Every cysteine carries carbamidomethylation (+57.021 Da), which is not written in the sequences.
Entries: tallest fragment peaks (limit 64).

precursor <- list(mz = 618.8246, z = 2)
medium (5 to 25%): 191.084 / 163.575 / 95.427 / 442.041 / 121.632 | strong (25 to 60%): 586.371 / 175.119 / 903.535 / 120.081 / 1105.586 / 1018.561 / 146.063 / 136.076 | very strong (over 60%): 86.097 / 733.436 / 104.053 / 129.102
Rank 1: MSDGLFLNLAR
Estimated confidence: 99%
PTMs: none; Observed mass: 1235.635 Da
Fragment ions: y_1 at 175.119, y_5 at 586.371, y_6 at 733.436, y_8 at 903.535, y_9 at 1018.561, y_10 at 1105.586, a_2 at 191.084, Imm-L/I at 86.097, Imm-M at 104.053, Imm-F at 120.081

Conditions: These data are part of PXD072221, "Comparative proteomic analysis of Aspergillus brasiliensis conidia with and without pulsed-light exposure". Sample origin: Aspergillus brasiliensis CBS 101740. Recorded for this sample: strain: CBS 101740; material: conidia; treatment: pulsed light; dose: 1.24 J/cm2. The proteins had been digested by trypsin. Acquisition instrument: Q Exactive HF.